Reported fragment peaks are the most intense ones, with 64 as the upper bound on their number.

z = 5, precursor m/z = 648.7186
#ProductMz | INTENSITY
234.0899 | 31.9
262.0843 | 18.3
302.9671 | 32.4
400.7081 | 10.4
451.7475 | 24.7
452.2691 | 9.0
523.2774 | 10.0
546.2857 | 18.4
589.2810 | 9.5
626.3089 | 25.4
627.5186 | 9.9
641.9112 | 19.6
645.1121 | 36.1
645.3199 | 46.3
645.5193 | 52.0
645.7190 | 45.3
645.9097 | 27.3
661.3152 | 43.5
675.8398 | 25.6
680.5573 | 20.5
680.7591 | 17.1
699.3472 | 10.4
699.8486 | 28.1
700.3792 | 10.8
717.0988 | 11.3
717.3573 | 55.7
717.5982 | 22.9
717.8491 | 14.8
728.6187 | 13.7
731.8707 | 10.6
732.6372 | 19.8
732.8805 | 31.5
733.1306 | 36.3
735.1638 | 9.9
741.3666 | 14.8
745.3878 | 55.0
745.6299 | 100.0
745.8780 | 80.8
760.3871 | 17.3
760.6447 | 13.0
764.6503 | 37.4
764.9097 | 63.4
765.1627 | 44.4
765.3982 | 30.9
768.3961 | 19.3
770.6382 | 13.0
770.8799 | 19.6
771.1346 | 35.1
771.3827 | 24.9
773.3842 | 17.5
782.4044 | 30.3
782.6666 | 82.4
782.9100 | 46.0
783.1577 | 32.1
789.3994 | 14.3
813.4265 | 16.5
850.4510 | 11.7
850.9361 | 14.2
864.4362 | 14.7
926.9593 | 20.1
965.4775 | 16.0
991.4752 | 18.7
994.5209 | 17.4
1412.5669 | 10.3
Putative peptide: C[+57.0215]TLAARVDSFHESTEGKVGYELKDEIER [0.90]
Chemical formula: C138H219N39O49S | Backbone bonds with an ion: 10 of 27 | Protein match: U4/U6 small nuclear ribonucleoprotein Prp31 (PRPF31, Q8WWY3) | Residues: 299-326 | Taxon: Homo sapiens | Measured neutral mass: 3238.557 Da | Order not shown by the fragments: C1-T2, L3-H11, S13-E15, G16-K17, G19-E21, E25-R28
Ions assigned:
y4	546.2857
y5	661.3152
y6	789.3994
y7 2+	451.7475
y10 2+	626.3089
y11 2+	675.8398
y13 2+	768.3961
y16 2+	926.9593
y17 2+	991.4752
b2	262.0843
y6-H2O	771.3827
y9-NH3 2+	589.2810
a2	234.0899
parent-H2O 5+	645.1121
parent-NH3 5+	645.3199
parent-NH3 5+ iso1	645.5193
parent-NH3 5+ iso2	645.7190

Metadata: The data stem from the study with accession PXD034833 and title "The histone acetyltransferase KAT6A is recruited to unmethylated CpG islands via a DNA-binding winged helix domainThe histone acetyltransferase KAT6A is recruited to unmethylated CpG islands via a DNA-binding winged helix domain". The specimen is from Homo sapiens. Sample conditions: strain: HEK293; material: cells; extract: FLAG immunoprecipitation. The protease here was trypsin. Mass spectrometer Q Exactive HF, fragmentation HCD.